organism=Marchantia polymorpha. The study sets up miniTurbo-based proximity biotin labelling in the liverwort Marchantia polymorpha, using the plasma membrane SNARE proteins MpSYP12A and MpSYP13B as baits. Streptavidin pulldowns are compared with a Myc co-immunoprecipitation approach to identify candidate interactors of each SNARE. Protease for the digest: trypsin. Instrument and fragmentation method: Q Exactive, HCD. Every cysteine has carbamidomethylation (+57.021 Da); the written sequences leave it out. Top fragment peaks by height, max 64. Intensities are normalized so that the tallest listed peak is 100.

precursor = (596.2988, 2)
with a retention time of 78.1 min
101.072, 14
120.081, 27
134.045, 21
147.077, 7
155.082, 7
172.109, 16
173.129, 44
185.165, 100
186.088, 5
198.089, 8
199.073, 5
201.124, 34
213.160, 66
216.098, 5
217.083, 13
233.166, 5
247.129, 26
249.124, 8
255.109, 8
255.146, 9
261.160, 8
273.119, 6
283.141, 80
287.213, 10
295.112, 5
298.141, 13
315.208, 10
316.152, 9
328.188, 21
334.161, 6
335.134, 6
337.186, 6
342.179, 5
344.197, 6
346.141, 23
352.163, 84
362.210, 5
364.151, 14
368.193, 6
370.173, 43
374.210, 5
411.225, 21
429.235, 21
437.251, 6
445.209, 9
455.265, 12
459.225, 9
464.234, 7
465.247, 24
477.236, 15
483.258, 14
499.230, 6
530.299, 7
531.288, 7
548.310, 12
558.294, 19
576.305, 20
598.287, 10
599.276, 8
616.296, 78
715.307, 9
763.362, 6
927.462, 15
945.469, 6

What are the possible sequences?
LVDTFPGQSID
Confidence: almost certain

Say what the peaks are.
101.072 (Imm-Q); 120.081 (Imm-F); 134.045 (y1); 155.082 (int PG); 173.129 (int SI-CO); 185.165 (a2); 186.088 (int GQ); 198.089 (int QS-H2O); 199.073 (int DT-H2O); 201.124 (int SI); 213.160 (b2); 216.098 (int QS); 217.083 (int DT); 247.129 (y2); 249.124 (int TF); 255.109 (int GQS-H2O); 273.119 (int GQS); 283.141 (int PGQ); 316.152 (y3-H2O); 328.188 (b3); 334.161 (y3); 346.141 (int DTF-H2O); 364.151 (int DTF); 370.173 (int PGQS); 411.225 (b4-H2O); 429.235 (b4); 483.258 (int PGQSI); 548.310 (a5); 558.294 (b5-H2O); 576.305 (b5); 598.287 (y6-H2O); 616.296 (y6); 763.362 (y7); 927.462 (b9-H2O); 945.469 (b9)

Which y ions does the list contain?
y1, y2, y3, y6 and y7.

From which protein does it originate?
Ribulose bisphosphate carboxylase/oxygenase activase, chloroplastic (AXG93_3242s1460, A0A176WIP6), residues 334 to 344 (shared; other genes: 1).